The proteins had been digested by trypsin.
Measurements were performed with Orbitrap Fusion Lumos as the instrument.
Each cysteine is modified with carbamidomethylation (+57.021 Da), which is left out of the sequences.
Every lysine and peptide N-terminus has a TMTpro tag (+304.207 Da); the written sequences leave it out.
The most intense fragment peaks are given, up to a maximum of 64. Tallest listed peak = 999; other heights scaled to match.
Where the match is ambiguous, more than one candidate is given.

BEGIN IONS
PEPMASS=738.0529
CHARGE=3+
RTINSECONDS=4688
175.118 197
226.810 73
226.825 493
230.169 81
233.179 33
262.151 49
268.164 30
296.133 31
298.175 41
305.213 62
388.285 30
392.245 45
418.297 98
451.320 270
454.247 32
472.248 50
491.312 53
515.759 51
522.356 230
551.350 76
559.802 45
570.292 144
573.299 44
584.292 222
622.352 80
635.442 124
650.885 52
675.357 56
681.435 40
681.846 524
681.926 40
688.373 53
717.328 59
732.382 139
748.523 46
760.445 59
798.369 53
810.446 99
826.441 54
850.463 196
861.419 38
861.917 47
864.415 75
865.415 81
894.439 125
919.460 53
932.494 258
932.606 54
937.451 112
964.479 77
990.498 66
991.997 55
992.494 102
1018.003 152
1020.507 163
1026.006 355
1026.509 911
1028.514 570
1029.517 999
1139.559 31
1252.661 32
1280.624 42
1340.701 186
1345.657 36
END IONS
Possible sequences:
1. SVMIDASHLPFAQNISR and a sodium ion in place of a proton (+21.982 Da), position not fixed by the fragments (90%)
Observed mass: 2211.137 Da
Annotation:
| m/z | ion |
|---|---|
| 175.118 | y1 |
| 262.151 | y2 |
| 305.213 | intact tag |
| 392.245 | b1 |
| 472.248 | y4-NH3 |
| 491.312 | b2 |
| 584.292 | b8²⁺ |
| 622.352 | b3 |
| 688.373 | y6 |
| 732.382 | prec-NH3³⁺ |
| 861.419 | y15²⁺ |
| 861.917 | y15²⁺ M+1 |
| 919.460 | b14²⁺ |
| 932.494 | y8 |
| 1340.701 | y12 |